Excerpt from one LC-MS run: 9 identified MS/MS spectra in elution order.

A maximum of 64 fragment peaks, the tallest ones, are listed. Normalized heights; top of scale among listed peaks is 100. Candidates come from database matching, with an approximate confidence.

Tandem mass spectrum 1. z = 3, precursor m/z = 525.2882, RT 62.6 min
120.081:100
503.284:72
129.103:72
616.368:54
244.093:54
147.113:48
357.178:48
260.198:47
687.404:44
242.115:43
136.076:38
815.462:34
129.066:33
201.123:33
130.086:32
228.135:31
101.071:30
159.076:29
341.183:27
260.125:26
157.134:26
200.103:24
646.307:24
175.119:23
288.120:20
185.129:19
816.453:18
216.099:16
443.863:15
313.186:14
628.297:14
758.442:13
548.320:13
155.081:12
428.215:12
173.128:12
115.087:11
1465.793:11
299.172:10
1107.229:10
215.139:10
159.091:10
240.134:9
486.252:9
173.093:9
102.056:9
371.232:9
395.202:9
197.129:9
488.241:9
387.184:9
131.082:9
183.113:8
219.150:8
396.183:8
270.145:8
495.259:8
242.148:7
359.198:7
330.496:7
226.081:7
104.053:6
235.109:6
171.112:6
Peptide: TGTVTADIGAAINELK (prob. 99%)
Cleavages seen: 11 of 15
Fragment matches: {"E immonium": 102.056, "y1-18": 129.103, "y1-17": 130.086, "a2": 131.082, "y1": 147.113, "b2": 159.076, "internal GAA": 200.103, "b3-18": 242.115, "internal IGA": 242.148, "b3": 260.125, "y2": 260.198, "internal TAD": 288.120, "internal AIN": 299.172, "internal IGAA": 313.186, "b4-18": 341.183, "internal INE": 357.178, "b4": 359.198, "y3-18": 371.232, "internal AINE": 428.215, "y4-17": 486.252, "y4": 503.284, "y5": 616.368, "b7-18": 628.297, "b7": 646.307, "y6": 687.404, "y7": 758.442, "y8": 815.462}

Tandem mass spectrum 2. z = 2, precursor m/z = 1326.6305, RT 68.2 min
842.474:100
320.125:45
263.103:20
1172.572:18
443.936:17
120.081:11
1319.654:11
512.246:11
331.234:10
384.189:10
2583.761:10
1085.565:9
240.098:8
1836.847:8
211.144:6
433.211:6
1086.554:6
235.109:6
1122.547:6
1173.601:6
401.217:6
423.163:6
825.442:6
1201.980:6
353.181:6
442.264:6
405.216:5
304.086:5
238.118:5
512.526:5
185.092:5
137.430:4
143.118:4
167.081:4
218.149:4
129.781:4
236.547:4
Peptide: DFGLEQNSVEDVFSGGEPSAQQLAK (prob. 90%)
Cleavages seen: 9 of 24
Fragment matches: {"F immonium": 120.081, "internal PS-18": 167.081, "internal PS": 185.092, "y2": 218.149, "a2": 235.109, "b2": 263.103, "b3": 320.125, "y3": 331.234, "internal PSAQ": 384.189, "a4": 405.216, "b4": 433.211, "y4-17": 442.264, "internal PSAQQ": 512.246, "y8-17": 825.442, "y8": 842.474, "y11": 1085.565, "y12": 1172.572, "y13": 1319.654}

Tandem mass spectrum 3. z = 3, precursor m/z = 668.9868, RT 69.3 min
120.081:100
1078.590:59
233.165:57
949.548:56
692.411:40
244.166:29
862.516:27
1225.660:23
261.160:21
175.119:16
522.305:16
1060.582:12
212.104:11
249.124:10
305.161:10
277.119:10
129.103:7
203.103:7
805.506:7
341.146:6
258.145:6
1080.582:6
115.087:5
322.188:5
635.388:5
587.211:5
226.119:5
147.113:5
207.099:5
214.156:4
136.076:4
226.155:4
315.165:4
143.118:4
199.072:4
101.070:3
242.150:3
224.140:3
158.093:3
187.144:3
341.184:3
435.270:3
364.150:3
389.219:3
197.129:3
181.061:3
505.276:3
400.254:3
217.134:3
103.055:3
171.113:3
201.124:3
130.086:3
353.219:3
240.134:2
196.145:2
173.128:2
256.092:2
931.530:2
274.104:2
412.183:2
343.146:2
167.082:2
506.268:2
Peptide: QLFPNMEDPQDALFDPK (prob. 90%)
Cleavages seen: 4 of 16
Fragment matches: {"a1": 101.070, "F immonium": 120.081, "y1-18": 129.103, "y1-17": 130.086, "y1": 147.113, "a2": 214.156, "b2-18": 224.140, "y2-18": 226.155, "b2": 242.150, "y2": 244.166, "internal DPQ": 341.146, "y3-18": 341.184, "internal PNM": 343.146, "b3": 389.219, "internal PQDA": 412.183, "internal PNMED": 587.211}
Probably mixed in: IFESGLGISLFR, 2+, precursor 669.88. Ions: y1 175.119, b2 261.160, y2 322.188, y3 435.270, y4 522.305, y5 635.388, y6 692.411, y8 862.516, y9 949.548, y10 1078.590, y11 1225.660

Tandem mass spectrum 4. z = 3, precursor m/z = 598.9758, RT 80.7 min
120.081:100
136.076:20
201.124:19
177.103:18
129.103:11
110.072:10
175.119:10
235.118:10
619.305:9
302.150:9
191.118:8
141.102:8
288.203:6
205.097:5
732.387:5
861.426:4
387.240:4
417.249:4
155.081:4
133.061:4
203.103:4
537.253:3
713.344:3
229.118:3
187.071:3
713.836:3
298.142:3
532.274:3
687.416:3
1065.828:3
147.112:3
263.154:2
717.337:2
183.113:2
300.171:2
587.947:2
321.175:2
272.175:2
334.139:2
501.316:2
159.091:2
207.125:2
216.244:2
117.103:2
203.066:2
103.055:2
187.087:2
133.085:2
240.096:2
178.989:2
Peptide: LWPGFIGYELSDEIR (prob. 99%)
Cleavages seen: 8 of 14
Fragment matches: {"F immonium": 120.081, "Y immonium": 136.076, "internal PG": 155.081, "W immonium": 159.091, "y1": 175.119, "internal GF-28": 177.103, "internal LS-18": 183.113, "internal LS": 201.124, "internal SD": 203.066, "internal GF": 205.097, "a2": 272.175, "y2": 288.203, "b2": 300.171, "internal PGF": 302.150, "y3": 417.249, "y4": 532.274, "y5": 619.305, "y6": 732.387, "y7": 861.426}

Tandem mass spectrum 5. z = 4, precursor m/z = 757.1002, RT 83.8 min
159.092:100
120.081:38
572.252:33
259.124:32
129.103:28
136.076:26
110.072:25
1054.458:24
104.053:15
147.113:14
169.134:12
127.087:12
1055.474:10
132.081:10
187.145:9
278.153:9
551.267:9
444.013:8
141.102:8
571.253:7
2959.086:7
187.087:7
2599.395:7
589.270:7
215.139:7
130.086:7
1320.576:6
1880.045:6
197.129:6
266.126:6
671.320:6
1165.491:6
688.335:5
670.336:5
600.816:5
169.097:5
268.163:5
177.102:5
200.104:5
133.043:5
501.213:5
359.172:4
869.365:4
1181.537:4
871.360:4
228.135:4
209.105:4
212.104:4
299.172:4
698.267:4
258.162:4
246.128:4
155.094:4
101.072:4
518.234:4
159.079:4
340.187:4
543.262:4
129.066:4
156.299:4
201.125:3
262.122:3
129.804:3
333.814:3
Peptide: QAGFNAVVWSTLDDMAHQPNEYC(+57.02)IMK (prob. 90%)
Cleavages seen: 8 of 25
Fragment matches: {"a1": 101.072, "M immonium": 104.053, "H immonium": 110.072, "F immonium": 120.081, "internal AG": 129.066, "y1-18": 129.103, "y1-17": 130.086, "C(cam) immonium": 133.043, "Y immonium": 136.076, "y1": 147.113, "W immonium": 159.092, "internal TL-28": 187.145, "internal TL-18": 197.129, "b2": 200.104, "internal AH": 209.105, "internal PN": 212.104, "internal TL": 215.139, "internal HQ": 266.126, "y2": 278.153, "b5-17": 501.213, "b5": 518.234, "y4": 551.267, "b6-18": 571.253, "b6-17": 572.252, "b6": 589.270, "b7-18": 670.336, "b7-17": 671.320, "b7": 688.335, "y8": 1054.458, "y9-17": 1165.491}

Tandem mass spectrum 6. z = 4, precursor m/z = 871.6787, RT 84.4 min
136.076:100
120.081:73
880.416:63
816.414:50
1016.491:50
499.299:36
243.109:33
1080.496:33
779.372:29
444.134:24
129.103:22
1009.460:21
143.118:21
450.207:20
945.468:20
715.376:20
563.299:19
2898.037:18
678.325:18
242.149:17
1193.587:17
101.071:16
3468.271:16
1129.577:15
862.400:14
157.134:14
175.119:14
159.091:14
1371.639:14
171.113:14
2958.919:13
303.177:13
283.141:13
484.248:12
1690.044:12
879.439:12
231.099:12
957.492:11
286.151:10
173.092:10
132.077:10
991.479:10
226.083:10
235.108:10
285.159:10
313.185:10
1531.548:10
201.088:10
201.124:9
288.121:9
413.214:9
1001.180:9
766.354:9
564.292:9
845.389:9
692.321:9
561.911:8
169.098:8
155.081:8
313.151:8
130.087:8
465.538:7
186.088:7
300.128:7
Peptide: GLNQAGQNIQNGVSFIQATEGYLAETTDIM(+15.99)QR (prob. 90%)
Cleavages seen: 14 of 31
Fragment matches: {"Q immonium": 101.071, "F immonium": 120.081, "Y immonium": 136.076, "a2": 143.118, "internal AT-18": 155.081, "b2": 171.113, "internal AT": 173.092, "y1": 175.119, "internal GQ": 186.088, "internal AE": 201.088, "internal TE": 231.099, "internal SF": 235.108, "internal IQ": 242.149, "internal NQ": 243.109, "b3": 285.159, "y2-17": 286.151, "internal TEG": 288.121, "internal GQN": 300.128, "y2": 303.177, "internal IQA": 313.185, "b4": 413.214, "y3": 450.207, "b5": 484.248, "y4-64": 499.299, "y4": 563.299, "y5": 678.325, "y6-64": 715.376, "b8-17": 766.354, "y6": 779.372, "y7-18": 862.400, "b9-17": 879.439, "y7": 880.416, "y8-64": 945.468, "y8": 1009.460, "y9": 1080.496, "y10-64": 1129.577, "y10": 1193.587}

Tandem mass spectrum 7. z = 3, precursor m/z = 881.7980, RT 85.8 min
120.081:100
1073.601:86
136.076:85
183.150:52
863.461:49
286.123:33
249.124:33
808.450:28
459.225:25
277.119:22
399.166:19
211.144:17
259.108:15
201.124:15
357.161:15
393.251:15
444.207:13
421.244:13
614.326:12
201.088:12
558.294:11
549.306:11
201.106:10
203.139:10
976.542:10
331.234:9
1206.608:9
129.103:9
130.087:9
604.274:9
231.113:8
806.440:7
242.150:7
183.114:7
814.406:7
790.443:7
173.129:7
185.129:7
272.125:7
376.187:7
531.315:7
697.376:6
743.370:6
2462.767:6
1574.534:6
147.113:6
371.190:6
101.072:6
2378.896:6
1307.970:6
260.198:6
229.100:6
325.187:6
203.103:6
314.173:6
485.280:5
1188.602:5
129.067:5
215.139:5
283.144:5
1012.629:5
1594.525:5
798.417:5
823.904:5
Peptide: EFVTVATGPTSGIYFPIGGAFAEALK (prob. 90%)
Cleavages seen: 10 of 25
Fragment matches: {"internal GA-28": 101.072, "F immonium": 120.081, "internal GA": 129.067, "y1-18": 129.103, "y1-17": 130.087, "Y immonium": 136.076, "y1": 147.113, "internal VT-28": 173.129, "internal VT-18": 183.114, "internal PI-28": 183.150, "internal AL": 185.129, "internal AE": 201.088, "internal VT": 201.124, "internal PI": 211.144, "a2": 249.124, "b2-18": 259.108, "y2": 260.198, "internal AEA": 272.125, "b2": 277.119, "internal EAL": 314.173, "internal PIGG": 325.187, "y3": 331.234, "b3": 376.187, "b4-18": 459.225, "y5": 531.315, "b5-18": 558.294, "y8": 806.440, "y9": 863.461, "y10": 976.542, "y11": 1073.601}

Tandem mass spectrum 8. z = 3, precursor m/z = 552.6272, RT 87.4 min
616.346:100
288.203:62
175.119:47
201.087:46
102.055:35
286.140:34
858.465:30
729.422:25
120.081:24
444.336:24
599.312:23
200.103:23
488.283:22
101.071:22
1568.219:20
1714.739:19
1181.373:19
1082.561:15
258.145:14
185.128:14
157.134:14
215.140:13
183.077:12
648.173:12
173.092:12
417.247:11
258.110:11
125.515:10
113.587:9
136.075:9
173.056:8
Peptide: DGLAELAQEIQAELR (prob. 99%)
Cleavages seen: 9 of 14
Fragment matches: {"Q immonium": 101.071, "E immonium": 102.055, "internal LA-28": 157.134, "b2": 173.056, "internal AE-28": 173.092, "y1": 175.119, "internal AE-18": 183.077, "internal LA": 185.128, "internal AQ": 200.103, "internal AE": 201.087, "internal QE": 258.110, "a3": 258.145, "b3": 286.140, "y2": 288.203, "y3": 417.247, "y4": 488.283, "y5": 616.346, "y6": 729.422, "y7": 858.465}

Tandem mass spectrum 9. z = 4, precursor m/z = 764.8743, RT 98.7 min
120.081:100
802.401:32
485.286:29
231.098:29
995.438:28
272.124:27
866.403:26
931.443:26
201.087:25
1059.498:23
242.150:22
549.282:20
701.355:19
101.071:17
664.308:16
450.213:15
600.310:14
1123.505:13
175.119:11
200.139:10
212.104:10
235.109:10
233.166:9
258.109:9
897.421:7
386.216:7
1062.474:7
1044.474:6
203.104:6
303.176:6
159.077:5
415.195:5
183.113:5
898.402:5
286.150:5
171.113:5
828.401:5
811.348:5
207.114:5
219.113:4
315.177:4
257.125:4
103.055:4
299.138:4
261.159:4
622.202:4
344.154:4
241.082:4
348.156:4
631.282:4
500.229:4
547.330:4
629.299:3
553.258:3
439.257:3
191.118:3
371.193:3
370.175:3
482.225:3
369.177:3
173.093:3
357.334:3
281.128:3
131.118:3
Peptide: ASANAQDGISFIQVAEAFLQETTDVM(+15.99)QR (prob. 90%)
Cleavages seen: 12 of 27
Fragment matches: {"Q immonium": 101.071, "F immonium": 120.081, "b2": 159.077, "internal GI": 171.113, "internal AE-28": 173.093, "y1": 175.119, "internal AF-28": 191.118, "internal AE": 201.087, "internal TT": 203.104, "internal SF-28": 207.114, "b3-18": 212.104, "internal AF": 219.113, "internal ET": 231.098, "internal FI-28": 233.166, "internal SF": 235.109, "internal IQ": 242.150, "internal ANA": 257.125, "internal QE": 258.109, "internal FI": 261.159, "internal AEA": 272.124, "y2-17": 286.150, "y2": 303.176, "b4": 344.154, "internal EAF": 348.156, "internal LQE": 371.193, "y3-64": 386.216, "b5": 415.195, "y3": 450.213, "y4-64": 485.286, "y4": 549.282, "y9-18^2": 553.258, "y5-64": 600.310, "y5": 664.308, "y6-64": 701.355, "y7-64": 802.401, "b9-17": 811.348, "y7": 866.403, "b10-18": 897.421, "b10-17": 898.402, "y8-64": 931.443, "y8": 995.438, "b11-18": 1044.474, "b11": 1062.474, "y9": 1123.505}

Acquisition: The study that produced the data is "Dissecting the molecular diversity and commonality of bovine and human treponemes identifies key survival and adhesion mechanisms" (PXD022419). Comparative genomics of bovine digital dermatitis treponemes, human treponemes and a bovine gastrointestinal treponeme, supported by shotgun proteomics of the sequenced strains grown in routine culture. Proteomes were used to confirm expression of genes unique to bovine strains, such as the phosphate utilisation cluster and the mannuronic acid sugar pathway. Conditions of this sample: material: cell pellet. Protease: trypsin. Note that the instrument was Q Exactive.